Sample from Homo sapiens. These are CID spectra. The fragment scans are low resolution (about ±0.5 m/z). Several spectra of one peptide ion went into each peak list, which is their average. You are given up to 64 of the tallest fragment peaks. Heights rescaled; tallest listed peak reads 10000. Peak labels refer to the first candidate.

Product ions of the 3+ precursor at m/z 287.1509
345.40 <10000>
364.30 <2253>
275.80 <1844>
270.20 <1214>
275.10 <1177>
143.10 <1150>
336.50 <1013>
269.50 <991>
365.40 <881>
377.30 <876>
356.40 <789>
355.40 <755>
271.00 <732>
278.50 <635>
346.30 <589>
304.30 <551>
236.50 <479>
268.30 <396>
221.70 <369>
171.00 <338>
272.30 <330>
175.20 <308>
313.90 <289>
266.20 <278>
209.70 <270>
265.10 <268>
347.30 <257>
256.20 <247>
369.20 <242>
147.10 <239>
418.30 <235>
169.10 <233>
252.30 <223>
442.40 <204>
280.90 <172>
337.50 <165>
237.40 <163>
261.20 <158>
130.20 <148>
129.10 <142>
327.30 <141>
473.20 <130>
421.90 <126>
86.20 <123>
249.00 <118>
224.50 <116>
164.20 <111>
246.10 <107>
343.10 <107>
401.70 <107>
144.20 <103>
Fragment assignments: 175.20 -> y_1 | 304.30 -> y_2 | 418.30 -> y_3 | 345.40 -> y_5²⁺ | 442.40 -> b_4 | 221.70 -> b_4²⁺ | 336.50 -> y_5-H2O²⁺ | 143.10 -> a_2
Proposed peptide: GIRDNER
Chance of being right: 98%
Modifications: none
Elemental formula: C33H58N14O13
Residues whose order the peaks leave open: G1-I2, R3-D4